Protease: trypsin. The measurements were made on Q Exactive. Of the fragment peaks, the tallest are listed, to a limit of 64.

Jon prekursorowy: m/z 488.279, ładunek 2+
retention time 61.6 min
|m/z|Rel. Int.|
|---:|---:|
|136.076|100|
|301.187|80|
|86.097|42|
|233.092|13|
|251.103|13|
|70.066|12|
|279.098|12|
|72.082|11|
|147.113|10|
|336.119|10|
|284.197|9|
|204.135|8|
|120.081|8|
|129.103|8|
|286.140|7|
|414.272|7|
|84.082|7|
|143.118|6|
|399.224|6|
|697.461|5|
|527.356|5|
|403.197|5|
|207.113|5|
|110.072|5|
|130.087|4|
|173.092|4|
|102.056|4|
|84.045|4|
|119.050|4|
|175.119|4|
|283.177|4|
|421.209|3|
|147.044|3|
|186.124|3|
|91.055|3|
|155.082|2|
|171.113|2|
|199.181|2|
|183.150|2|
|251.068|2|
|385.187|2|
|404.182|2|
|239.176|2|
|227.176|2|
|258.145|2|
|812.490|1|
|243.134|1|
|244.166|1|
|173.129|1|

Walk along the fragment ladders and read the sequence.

The neutral mass of the precursor (m/z 488.279, 2+) is 974.543 Da.

The y series goes from the C-terminus, and its starting value is water plus a proton (19.018):
y1 147.113: +128.095 = K
y2 204.135: +57.022 = G
y3 301.187: +97.052 = P
y4 414.272: +113.085 = L/I
y5 527.356: +113.084 = L/I
y7 697.461: +170.105 = a gap (could be A + V, or G + L/I, in either order)
y8 812.490: +115.029 = D
Subtracting the last y ion from MH+: 163.06 = Y

With a proton (1.007) as the starting point, the b ladder from the N-terminus reads:
b2 279.098: +278.091 = a gap (could be D + Y, or F + M, or M + M(+15.99), in either order)
b3 336.119: +57.021 = G

Between the cleavages of b 336.119 and y 527.356, by the precursor mass: 113.08 = L/I

The spectrum matches YDGILLPGK, whose calculated mass is 974.544 Da. The ladders do not distinguish L from I.

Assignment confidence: 99%
Marked peaks: 70.066 (imm P) | 84.082 (imm K-NH3) | 86.097 (imm L/I) | 129.103 (y(1)-H2O) | 130.087 (y(1)-NH3) | 136.076 (imm Y) | 143.118 (internal GI-CO) | 147.113 (y(1)) | 155.082 (internal PG) | 171.113 (internal GI) | 186.124 (y(2)-H2O) | 199.181 (internal IL-CO) | 204.135 (y(2)) | 227.176 (internal IL) | 251.103 (a(2)) | 279.098 (b(2)) | 283.177 (y(3)-H2O) | 284.197 (internal GIL) | 286.140 (internal DGI) | 301.187 (y(3)) | 336.119 (b(3)) | 399.224 (internal DGIL) | 414.272 (y(4)) | 527.356 (y(5)) | 697.461 (y(7)) | 812.490 (y(8))